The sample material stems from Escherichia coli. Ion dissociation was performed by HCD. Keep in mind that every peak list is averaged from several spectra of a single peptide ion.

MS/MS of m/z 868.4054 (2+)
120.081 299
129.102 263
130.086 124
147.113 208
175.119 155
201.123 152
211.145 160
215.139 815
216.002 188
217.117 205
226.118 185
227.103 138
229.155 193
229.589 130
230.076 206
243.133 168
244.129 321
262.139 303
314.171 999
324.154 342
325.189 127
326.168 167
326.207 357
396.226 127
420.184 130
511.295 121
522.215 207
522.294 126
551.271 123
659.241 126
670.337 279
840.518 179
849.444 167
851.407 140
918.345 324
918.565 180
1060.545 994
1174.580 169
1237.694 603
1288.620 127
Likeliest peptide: GGDFANNPNAQQFIDK
Confidence in the match: 99%
Close rivals: n/a
Modifications: none
Matched intensity: 33%
Cleavages seen: 8 of 15
Source protein: Membrane-bound lytic murein transglycosylase B (mltB, P41052)
Organism: Escherichia coli
Order not shown by the fragments: G1-D3, F4-A5, P8-N9, A10-Q12, F13-I14
Explained peaks: 120.081 = immonium F | 129.102 = y1-H2O | 130.086 = y1-NH3 | 147.113 = y1 | 230.076 = b3 | 244.129 = y2-H2O | 262.139 = y2 | 522.294 = y4 | 659.241 = b7-NH3 | 849.444 = y7 | 1060.545 = y9 | 1174.580 = y10 | 1288.620 = y11